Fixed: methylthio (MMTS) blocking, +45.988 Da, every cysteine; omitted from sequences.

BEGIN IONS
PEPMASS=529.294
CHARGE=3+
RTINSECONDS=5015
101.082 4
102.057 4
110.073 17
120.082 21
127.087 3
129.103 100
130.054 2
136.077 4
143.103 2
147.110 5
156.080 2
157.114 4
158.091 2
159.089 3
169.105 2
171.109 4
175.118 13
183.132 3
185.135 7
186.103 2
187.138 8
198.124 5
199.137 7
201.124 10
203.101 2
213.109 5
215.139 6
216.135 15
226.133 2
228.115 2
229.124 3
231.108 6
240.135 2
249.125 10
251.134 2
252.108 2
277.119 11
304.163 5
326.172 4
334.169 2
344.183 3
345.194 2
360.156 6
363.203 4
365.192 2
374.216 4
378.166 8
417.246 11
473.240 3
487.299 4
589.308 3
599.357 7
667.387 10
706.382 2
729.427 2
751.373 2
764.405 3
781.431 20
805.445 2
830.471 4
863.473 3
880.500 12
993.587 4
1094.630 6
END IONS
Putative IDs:
* SKFETLVNHLIER - 99%
Formula: C71H116N20O21
Calculated mass: 1584.8624 Da
Backbone bonds with an ion: 10 of 12
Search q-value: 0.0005
Measured neutral mass: 1584.860 Da
Fragment ions:
175.12 → y1
304.16 → y2
417.25 → y3
667.39 → y5
781.43 → y6
880.50 → y7
993.59 → y8
1094.63 → y9
216.14 → b2
363.20 → b3
706.38 → b6
805.45 → b7
158.09 → y1-NH3
764.41 → y6-NH3
863.47 → y7-NH3
198.12 → b2-H2O
345.19 → b3-H2O
326.17 → int(ETL-H2O)
344.18 → int(ETL)
360.16 → int(FET-H2O)
365.19 → int(NHL)
378.17 → int(FET)
110.07 → immonium H
120.08 → immonium F

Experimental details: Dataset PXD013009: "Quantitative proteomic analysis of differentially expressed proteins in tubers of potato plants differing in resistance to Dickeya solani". The sample material stems from Solanum tuberosum. Recorded for this sample: material: tuber tissue. The proteins were cleaved with trypsin. The data come from Q Exactive.